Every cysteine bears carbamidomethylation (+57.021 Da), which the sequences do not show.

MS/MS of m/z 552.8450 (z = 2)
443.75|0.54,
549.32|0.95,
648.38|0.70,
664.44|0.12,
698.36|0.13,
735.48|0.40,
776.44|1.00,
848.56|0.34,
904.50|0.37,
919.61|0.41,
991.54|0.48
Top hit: GQALAYLLKK [probable]
Modifications: none | Molecular formula: C52H89N13O13 | Theoretical neutral mass: 1103.6703 Da | Matched intensity: 23% | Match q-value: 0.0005 | Order not shown by the fragments: G1-Q2, Y6-K10
Fragment assignments:
y5+ 664.44
y6+ 735.48
y7+ 848.56
y8+ 919.61

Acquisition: The material is from Arabidopsis thaliana. Recorded for this sample: strain: Col-0; time: 2.5 weeks growth; medium: soil, 16 hour photoperiod. Proteolytic enzyme: trypsin. The data come from Q Exactive.